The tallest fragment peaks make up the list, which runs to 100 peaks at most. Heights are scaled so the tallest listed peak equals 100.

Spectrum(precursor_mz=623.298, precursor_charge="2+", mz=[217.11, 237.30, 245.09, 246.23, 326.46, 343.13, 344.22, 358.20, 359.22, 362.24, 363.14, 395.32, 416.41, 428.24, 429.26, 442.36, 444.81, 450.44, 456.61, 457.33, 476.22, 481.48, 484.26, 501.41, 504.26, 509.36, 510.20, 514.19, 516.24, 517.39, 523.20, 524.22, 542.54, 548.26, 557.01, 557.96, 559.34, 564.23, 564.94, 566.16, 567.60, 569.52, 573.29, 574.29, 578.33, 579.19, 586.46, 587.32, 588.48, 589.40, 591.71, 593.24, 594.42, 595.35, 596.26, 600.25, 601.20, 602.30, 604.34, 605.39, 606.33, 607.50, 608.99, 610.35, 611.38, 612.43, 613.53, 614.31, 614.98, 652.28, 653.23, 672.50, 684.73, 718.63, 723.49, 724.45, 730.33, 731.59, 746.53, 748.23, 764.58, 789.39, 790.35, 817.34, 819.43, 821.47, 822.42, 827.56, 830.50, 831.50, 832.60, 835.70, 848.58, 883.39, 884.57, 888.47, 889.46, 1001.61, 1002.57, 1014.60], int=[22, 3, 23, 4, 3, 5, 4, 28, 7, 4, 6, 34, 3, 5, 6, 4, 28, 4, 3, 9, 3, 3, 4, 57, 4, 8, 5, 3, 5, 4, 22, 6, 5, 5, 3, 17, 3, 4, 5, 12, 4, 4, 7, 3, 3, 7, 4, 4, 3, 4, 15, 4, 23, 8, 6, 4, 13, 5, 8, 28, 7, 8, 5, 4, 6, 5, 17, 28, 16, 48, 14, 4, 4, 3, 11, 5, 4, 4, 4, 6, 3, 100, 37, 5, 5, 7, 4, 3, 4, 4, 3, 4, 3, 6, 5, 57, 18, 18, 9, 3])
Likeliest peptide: MLIVHEC[+57.0215]MGR (confident)
Chemical formula: C51H88N16O14S3; Cleavages seen: 8 of 9; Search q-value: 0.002; Neutral mass: 1244.581 Da
Fragment assignments:
789.39  y6
501.41  y8²⁺
888.47  y7
652.28  y5
790.35  y6+i
395.32  y6²⁺
614.31  parent-H2O²⁺
358.20  b3
444.81  y7²⁺
594.42  b5
245.09  b2
217.11  a2
523.20  y4
889.46  y7+i
1001.61  y8
557.96  y9²⁺
653.23  y5+i
723.49  b6
1002.57  y8+i
457.33  b4
595.35  b5+i
359.22  b3+i
883.39  b7
524.22  y4+i
724.45  b6+i
1014.60  b8

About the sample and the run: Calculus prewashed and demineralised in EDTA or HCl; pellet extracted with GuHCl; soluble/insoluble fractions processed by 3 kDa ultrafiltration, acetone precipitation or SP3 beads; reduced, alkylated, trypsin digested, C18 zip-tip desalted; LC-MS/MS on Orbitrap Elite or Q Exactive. Experimental condition: organism: Homo sapiens; material: ancient dental calculus; protein fraction: insoluble (GuHCl). Peptides were generated by digestion with trypsin. Fragments were measured at unit resolution, so match them within 0.5 m/z.